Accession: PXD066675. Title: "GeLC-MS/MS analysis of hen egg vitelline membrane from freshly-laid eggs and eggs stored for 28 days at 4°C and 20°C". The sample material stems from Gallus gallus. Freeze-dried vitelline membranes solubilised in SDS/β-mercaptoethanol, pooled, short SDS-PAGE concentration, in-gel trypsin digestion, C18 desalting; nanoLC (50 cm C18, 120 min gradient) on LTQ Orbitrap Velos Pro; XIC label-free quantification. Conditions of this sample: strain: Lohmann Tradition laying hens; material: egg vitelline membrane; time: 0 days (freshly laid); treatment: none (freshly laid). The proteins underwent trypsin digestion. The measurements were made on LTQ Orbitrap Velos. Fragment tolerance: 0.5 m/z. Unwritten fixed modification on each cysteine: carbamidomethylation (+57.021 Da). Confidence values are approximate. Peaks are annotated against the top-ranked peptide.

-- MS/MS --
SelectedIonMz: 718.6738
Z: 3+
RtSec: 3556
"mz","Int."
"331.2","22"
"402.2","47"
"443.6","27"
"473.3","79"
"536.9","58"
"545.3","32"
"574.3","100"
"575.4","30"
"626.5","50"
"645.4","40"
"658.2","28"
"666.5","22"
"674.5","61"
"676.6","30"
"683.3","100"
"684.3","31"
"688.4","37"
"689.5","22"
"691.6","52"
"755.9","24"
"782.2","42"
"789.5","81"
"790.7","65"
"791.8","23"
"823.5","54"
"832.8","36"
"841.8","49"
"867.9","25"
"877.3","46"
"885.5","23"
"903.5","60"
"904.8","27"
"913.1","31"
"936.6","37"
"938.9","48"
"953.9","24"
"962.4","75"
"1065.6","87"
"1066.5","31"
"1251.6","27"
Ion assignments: 331.2: y3+, 402.2: y4+, 443.6: y10-H2O++ or y10-NH3++, 473.3: y5+, 545.3: y11++, 574.3: y6+, 575.4: y6+ isotope, 626.5: b10++, 645.4: y7+, 666.5: y13++, 683.3: b11++, 789.5: y9+, 823.5: b7+, 841.8: b15++, 867.9: b16-H2O++, 877.3: b16++, 885.5: y10-H2O+, 903.5: y10+, 936.6: b8+, 938.9: y18++, 962.4: b18++, 1065.6: b9+, 1066.5: b9+ isotope, 1251.6: b10+
ID: YDSEKAELEWNSGATAAVGR
Assignment confidence: 99%
Runners-up: none found
Mods: none; Precursor mass error: -1.4 ppm; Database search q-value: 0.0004; Protein match: Apolipoprotein B (APOB, A0A8V0XV56); Residues: 1161-1180; Organism: Gallus gallus; Measured neutral mass: 2153.000 Da